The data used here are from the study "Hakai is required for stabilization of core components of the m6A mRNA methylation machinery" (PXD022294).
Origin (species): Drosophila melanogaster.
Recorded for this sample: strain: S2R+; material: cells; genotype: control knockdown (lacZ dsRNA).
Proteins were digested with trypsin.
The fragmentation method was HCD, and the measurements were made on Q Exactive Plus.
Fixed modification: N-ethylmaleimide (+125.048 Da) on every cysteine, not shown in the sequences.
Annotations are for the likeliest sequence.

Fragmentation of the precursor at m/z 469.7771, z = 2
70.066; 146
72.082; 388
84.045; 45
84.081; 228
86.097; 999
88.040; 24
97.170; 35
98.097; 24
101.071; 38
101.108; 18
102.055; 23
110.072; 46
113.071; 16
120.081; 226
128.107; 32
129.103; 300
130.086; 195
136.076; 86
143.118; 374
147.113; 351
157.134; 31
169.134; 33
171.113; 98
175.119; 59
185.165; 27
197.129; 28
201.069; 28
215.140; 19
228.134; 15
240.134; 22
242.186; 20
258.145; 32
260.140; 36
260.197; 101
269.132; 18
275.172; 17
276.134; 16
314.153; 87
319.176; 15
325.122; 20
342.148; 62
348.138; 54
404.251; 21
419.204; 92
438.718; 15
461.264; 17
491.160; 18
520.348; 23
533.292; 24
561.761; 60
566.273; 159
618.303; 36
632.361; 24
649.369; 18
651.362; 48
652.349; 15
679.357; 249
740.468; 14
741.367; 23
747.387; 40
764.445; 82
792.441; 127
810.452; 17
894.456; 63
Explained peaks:
| m/z | ion |
|---|---|
| 147.113 | y1 +K |
| 260.197 | y2 +L |
| 520.348 | y4 +FL |
| 419.204 | b3 +RFD |
| 566.273 | b4 +F |
| 679.357 | b5 +L |
| 792.441 | b6 +L |
| 129.103 | y1-H2O |
| 130.086 | y1-NH3 |
| 242.186 | y2-H2O |
| 651.362 | a5 |
| 764.445 | a6 |
| 461.264 | prec-NH3(2+) |
| 84.081 | Imm-K-NH3 |
| 86.097 | Imm-L/I |
| 88.040 | Imm-D |
| 101.108 | Imm-K |
| 120.081 | Imm-F |
Plausible peptides:
- RFDFLLK (confidence 90%)
Mods: none | Formula: C46H71N11O10 | Precursor error: +1.2 ppm | Bond coverage: 4 of 6 | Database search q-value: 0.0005